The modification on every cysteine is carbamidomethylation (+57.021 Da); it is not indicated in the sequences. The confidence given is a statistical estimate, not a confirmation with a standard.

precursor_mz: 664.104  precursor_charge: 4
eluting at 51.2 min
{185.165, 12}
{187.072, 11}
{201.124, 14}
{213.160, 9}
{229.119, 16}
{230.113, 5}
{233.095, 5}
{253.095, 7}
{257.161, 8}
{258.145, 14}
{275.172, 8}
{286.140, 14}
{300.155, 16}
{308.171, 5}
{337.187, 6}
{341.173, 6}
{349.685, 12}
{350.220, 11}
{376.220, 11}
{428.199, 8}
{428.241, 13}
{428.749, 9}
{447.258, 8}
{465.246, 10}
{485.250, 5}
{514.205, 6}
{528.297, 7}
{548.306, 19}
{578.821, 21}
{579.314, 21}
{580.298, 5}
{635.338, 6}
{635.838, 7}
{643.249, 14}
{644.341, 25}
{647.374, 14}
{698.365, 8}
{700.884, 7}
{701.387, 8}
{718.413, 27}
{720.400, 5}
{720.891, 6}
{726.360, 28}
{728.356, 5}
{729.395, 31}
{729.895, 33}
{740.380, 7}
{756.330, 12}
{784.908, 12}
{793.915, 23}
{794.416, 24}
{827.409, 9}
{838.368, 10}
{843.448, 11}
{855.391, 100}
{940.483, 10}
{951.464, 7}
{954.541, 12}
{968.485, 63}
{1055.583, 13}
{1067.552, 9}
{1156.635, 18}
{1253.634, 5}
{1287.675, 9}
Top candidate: VIHDNFEIVEGLMTTVHAVTATQK
Match confidence: 0.99
Alternative assignments: none in contention
Modifications: none
Molecular formula: C117H189N31O37S
Monoisotopic mass: 2652.3581 Da
Protein match: Glyceraldehyde-3-phosphate dehydrogenase (H8YU84)
Location: 160-183
Assigned peaks:
{185.165, 12} "a_2"
{187.072, 11} "internal-EG"
{201.124, 14} "internal-TV"
{213.160, 9} "b_2"
{229.119, 16} "internal-VE"
{230.113, 5} "internal-TQ"
{233.095, 5} "internal-MT"
{253.095, 7} "internal-HD"
{257.161, 8} "y_2-H2O"
{258.145, 14} "y_2-NH3"
{275.172, 8} "y_2"
{286.140, 14} "internal-VEG"
{300.155, 16} "internal-EGL"
{308.171, 5} "internal-VHA"
{337.187, 6} "n/a"
{341.173, 6} "n/a"
{349.685, 12} "n/a"
{350.220, 11} "b_3"
{376.220, 11} "y_3"
{428.199, 8} "n/a"
{428.241, 13} "y_8++"
{428.749, 9} "n/a"
{447.258, 8} "y_4"
{465.246, 10} "b_4"
{485.250, 5} "n/a"
{514.205, 6} "internal-HDNF"
{528.297, 7} "y_10++"
{548.306, 19} "y_5"
{578.821, 21} "y_11++"
{579.314, 21} "n/a"
{580.298, 5} "n/a"
{635.338, 6} "y_12-H2O++"
{635.838, 7} "y_12-H2O++ isotope"
{643.249, 14} "n/a"
{644.341, 25} "y_12++"
{647.374, 14} "y_6"
{698.365, 8} "a_6"
{700.884, 7} "y_13++"
{701.387, 8} "y_7-NH3"
{718.413, 27} "y_7"
{720.400, 5} "n/a"
{720.891, 6} "n/a"
{726.360, 28} "b_6"
{728.356, 5} "n/a"
{729.395, 31} "y_14++"
{729.895, 33} "y_14++ isotope"
{740.380, 7} "n/a"
{756.330, 12} "n/a"
{784.908, 12} "y_15-H2O++"
{793.915, 23} "y_15++"
{794.416, 24} "y_15++ isotope"
{827.409, 9} "n/a"
{838.368, 10} "b_7-NH3"
{843.448, 11} "y_16++"
{855.391, 100} "n/a"
{940.483, 10} "n/a"
{951.464, 7} "b_8-NH3"
{954.541, 12} "y_9"
{968.485, 63} "b_8"
{1055.583, 13} "y_10"
{1067.552, 9} "b_9"
{1156.635, 18} "y_11"
{1253.634, 5} "n/a"
{1287.675, 9} "y_12"

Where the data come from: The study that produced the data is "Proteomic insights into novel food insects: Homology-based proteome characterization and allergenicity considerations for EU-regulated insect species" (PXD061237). Sample conditions: material: dried whole insect powder. The peptides come from proteins digested with trypsin. Analysis was carried out on Q Exactive HF.